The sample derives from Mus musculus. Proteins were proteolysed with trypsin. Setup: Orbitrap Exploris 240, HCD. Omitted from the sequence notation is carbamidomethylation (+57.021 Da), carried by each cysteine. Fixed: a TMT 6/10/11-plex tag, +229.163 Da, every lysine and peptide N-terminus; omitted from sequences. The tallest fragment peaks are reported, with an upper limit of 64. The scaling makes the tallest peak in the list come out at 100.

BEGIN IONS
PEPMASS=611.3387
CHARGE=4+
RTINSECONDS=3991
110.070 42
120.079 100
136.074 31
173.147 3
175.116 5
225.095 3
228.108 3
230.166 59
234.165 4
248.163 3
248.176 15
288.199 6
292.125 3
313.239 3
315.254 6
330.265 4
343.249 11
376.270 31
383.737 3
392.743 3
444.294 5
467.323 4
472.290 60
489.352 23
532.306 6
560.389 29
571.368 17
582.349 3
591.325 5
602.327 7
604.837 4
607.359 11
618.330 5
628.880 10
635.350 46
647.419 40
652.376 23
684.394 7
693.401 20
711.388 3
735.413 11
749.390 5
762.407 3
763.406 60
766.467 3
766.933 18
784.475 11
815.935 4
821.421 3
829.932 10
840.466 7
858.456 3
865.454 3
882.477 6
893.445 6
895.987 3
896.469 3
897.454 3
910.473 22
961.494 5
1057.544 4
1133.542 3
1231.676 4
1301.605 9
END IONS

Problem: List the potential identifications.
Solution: IEYQFFEDKHSAIK
P(correct): 99%

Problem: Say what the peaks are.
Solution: y1 = 376.270, y2 = 489.352, y3 = 560.389, y4 = 647.419, y5 = 784.475, y5(2+) = 392.743, y6(2+) = 571.368, y7(2+) = 628.880, y8(2+) = 693.401, y9(2+) = 766.933, y10(2+) = 840.466, b1 = 343.249, b2 = 472.290, b3 = 635.350, b4 = 763.406, b5 = 910.473, b6 = 1057.544, b8 = 1301.605, b9(2+) = 829.932, y5-H2O = 766.467, y5-H2O(2+) = 383.737, y8-H2O(2+) = 684.394, y11-NH3(2+) = 895.987, b5-NH3 = 893.445, b9-NH3(2+) = 821.421, a1 = 315.254, a2 = 444.294, a3 = 607.359, a4 = 735.413, a5 = 882.477, internal HS = 225.095, internal YQ = 292.125, internal KHS = 582.349, internal EDK = 602.327, internal FEDK = 749.390, imm H = 110.070, imm F = 120.079, imm Y = 136.074, intact tag = 230.166

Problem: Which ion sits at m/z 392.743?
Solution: The ion observed at m/z 392.743 is y5(2+). It represents the last 5 residues (HSAIK), charge 2+.

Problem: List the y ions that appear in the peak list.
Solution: y1, y2, y3, y4, y5, y6, y7, y8, y9 and y10.

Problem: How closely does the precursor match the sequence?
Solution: Computed m/z 611.3464, giving -12.5 ppm error.